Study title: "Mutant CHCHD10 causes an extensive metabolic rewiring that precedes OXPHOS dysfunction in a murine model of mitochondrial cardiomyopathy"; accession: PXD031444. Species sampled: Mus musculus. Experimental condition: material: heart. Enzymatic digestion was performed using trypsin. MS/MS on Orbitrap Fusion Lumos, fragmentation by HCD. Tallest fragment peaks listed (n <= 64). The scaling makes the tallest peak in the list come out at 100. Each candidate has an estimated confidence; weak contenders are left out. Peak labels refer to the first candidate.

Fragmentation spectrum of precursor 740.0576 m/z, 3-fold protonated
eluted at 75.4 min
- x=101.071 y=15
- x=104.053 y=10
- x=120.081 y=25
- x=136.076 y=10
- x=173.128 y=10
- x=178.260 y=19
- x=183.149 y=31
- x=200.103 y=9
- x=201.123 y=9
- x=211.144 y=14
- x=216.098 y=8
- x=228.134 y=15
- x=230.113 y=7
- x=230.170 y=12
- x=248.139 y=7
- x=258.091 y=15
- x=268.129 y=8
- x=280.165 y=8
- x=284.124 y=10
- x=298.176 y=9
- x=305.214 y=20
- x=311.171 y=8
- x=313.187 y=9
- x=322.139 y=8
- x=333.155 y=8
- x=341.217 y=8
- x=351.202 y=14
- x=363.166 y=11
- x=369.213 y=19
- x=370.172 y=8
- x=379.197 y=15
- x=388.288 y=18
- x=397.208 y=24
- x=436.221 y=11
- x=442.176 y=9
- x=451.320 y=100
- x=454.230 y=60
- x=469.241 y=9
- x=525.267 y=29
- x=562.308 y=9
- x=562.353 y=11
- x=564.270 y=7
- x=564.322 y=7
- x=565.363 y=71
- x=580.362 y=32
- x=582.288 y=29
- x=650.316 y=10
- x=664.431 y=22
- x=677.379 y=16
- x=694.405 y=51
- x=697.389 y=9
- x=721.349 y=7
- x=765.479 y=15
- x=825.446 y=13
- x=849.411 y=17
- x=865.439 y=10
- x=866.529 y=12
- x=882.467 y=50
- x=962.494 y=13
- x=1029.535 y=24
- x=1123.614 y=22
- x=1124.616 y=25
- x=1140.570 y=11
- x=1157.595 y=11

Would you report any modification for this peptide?
Yes, namely a TMTpro tag on K17.

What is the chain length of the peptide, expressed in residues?
17 residues.

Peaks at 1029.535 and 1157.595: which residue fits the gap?
Here the gap is 128.060, a match for glutamine (Q) with its residue mass of 128.059.

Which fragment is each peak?
imm Q 101.071, imm M 104.053, imm F 120.081, imm Y 136.076, a2 173.128, b2 201.123, intact tag 305.214, b3-18 311.171, int AQI 313.187, int SAY 322.139, int QFG 333.155, int QIV 341.217, int YAQ 363.166, y1 451.320, b5-18 469.241, y2-18 562.353, y2 580.362, b6 650.316, y3-17 677.379, y3 694.405, b7 721.349, y4 825.446, b8 849.411, y5-17 865.439, y5 882.467, b9 962.494, y6 1029.535, y7-17 1140.570, y7 1157.595

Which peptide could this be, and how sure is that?
VTQSAYAQIVQFGMNEK[+304.2071] (99%)

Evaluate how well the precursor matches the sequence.
Calculation gives m/z 740.0548, hence an error of +3.8 ppm.

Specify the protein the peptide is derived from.
Mitochondrial inner membrane m-AAA protease component AFG3L2 (Afg3l2, Q8JZQ2), residues 652 to 668.